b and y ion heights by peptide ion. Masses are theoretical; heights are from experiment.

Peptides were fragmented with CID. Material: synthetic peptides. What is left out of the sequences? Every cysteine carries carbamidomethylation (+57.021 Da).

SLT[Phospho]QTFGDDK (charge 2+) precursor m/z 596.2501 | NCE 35
201.1234   37% (b2)
262.1397   35% (y2)
291.1319   4% (y5^2+)
341.6558   3% (y6^2+)
377.1667   11% (y3)
382.1374   25% (b3)
434.1881   57% (y4)
496.1920   18% (y8^2+)
510.1960   19% (b4)
552.7341   28% (y9^2+)
581.2566   100% (y5)
611.2437   16% (b5)
682.3043   75% (y6)
758.3121   7% (b6)
810.3629   36% (y7)
815.3335   6% (b7)
930.3605   22% (b8)
991.3768   69% (y8)
1045.3875   10% (b9)

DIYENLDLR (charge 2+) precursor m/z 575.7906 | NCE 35
175.1190   31% (y1)
229.1183   13% (b2)
258.6606   17% (y4^2+)
288.2030   100% (y2)
315.6821   1% (y5^2+)
392.1816   7% (b3)
403.2299   20% (y3)
461.7351   57% (y7^2+)
516.3140   20% (y4)
518.2771   7% (y8^2+)
521.2242   16% (b4)
630.3569   33% (y5)
635.2672   9% (b5)
748.3512   5% (b6)
759.3995   31% (y6)
863.3781   13% (b7)
922.4629   64% (y7)
976.4622   9% (b8)

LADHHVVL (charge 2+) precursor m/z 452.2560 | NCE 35
132.1019   1% (y1)
185.1284   3% (b2)
231.1703   7% (y2)
300.1554   2% (b3)
330.2387   3% (y3)
337.1745   17% (b6^2+)
360.1954   3% (y6^2+)
386.7086   100% (b7^2+)
395.7140   11% (y7^2+)
437.2143   8% (b4)
574.2732   4% (b5)
604.3566   3% (y5)
673.3416   25% (b6)
719.3835   6% (y6)
772.4100   9% (b7)
790.4206   2% (y7)

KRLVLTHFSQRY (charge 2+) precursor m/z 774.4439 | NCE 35
285.2033   6% (b2)
338.1823   3% (y2)
398.2874   3% (b3)
424.7769   2% (b7^2+)
466.2408   5% (y3)
469.7276   5% (y7^2+)
497.3558   8% (b4)
498.3111   5% (b8^2+)
541.8271   2% (b9^2+)
553.2729   8% (y4)
575.8038   3% (y9^2+)
605.8564   26% (b10^2+)
610.4399   11% (b5)
632.3458   3% (y10^2+)
683.9069   100% (b11^2+)
700.3413   11% (y5)
710.3964   48% (y11^2+)
711.4875   32% (b6)
837.4002   17% (y6)
848.5465   12% (b7)
938.4479   18% (y7)
995.6149   14% (b8)
1051.5320   15% (y8)
1082.6470   5% (b9)
1150.6003   15% (y9)
1210.7054   8% (b10)
1263.6844   34% (y10)
1419.7855   3% (y11)

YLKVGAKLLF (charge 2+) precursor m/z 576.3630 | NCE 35
166.0863   3% (y1)
277.1547   9% (b2)
279.1703   15% (y2)
380.7394   1% (b7^2+)
392.2544   2% (y3)
405.2496   8% (b3)
437.2815   47% (b8^2+)
438.2893   33% (y8^2+)
493.8235   100% (b9^2+)
494.8313   9% (y9^2+)
504.3181   22% (b4)
520.3494   6% (y4)
561.3395   9% (b5)
591.3865   3% (y5)
632.3766   5% (b6)
648.4079   28% (y6)
747.4763   27% (y7)
760.4716   8% (b7)
873.5557   51% (b8)
875.5713   18% (y8)
986.6397   11% (b9)
988.6553   1% (y9)

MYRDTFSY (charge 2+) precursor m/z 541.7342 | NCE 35
182.0812   47% (y1)
269.1132   61% (y2)
295.1111   5% (b2)
407.6812   1% (b6^2+)
416.1816   12% (y3)
451.2122   41% (b3)
476.2140   1% (y7^2+)
517.2293   7% (y4)
566.2391   6% (b4)
632.2562   2% (y5)
667.2868   17% (b5)
788.3574   21% (y6)
814.3552   100% (b6)
901.3873   95% (b7)
951.4207   10% (y7)

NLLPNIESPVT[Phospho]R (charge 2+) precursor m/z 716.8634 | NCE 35
228.1343   8% (b2)
341.2183   36% (b3)
356.1330   2% (y2)
438.2711   3% (b4)
441.2101   2% (y7^2+)
455.2014   3% (y3)
498.2315   4% (y8^2+)
546.7579   41% (y9^2+)
552.3140   10% (b5)
603.2999   38% (y10^2+)
639.2862   18% (y5)
659.8420   10% (y11^2+)
665.3981   14% (b6)
768.3287   5% (y6)
794.4407   6% (b7)
881.4727   8% (b8)
995.4557   7% (y8)
1077.5939   2% (b10)
1092.5085   100% (y9)
1205.5925   8% (y10)

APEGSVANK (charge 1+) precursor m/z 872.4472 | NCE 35
261.1557   5% (y2)
298.1397   4% (b3)
332.1928   13% (y3)
355.1612   10% (b4)
431.2613   15% (y4)
442.1932   10% (b5)
518.2933   8% (y5)
541.2617   54% (b6)
575.3148   100% (y6)
612.2988   34% (b7)
704.3574   43% (y7)
726.3417   52% (b8)
801.4101   25% (y8)

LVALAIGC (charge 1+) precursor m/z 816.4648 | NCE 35
236.0699   2% (y2)
284.1969   5% (b3)
349.1540   6% (y3)
397.2809   6% (b4)
420.1911   12% (y4)
468.3181   75% (b5)
533.2752   12% (y5)
581.4021   100% (b6)
604.3123   17% (y6)
638.4236   42% (b7)

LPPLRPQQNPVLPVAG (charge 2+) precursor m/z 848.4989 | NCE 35
308.1969   3% (b3)
343.1976   35% (y4)
421.2809   2% (b4)
456.2816   11% (y5)
465.7796   1% (b8^2+)
522.8011   2% (b9^2+)
571.3275   3% (b10^2+)
577.3820   12% (b5)
620.8617   32% (b11^2+)
652.4028   10% (y7)
674.4348   2% (b6)
677.4037   72% (b12^2+)
694.9041   1% (y13^2+)
725.9301   13% (b13^2+)
743.4304   7% (y14^2+)
766.4457   8% (y8)
775.4643   54% (b14^2+)
791.9568   27% (y15^2+)
802.4934   13% (b7)
810.9828   71% (b15^2+)
894.5043   2% (y9)
930.5519   7% (b8)
1022.5629   2% (y10)
1044.5948   17% (b9)
1119.6157   9% (y11)
1141.6477   2% (b10)
1240.7161   22% (b11)
1275.7168   3% (y12)
1353.8002   100% (b12)
1485.8536   4% (y14)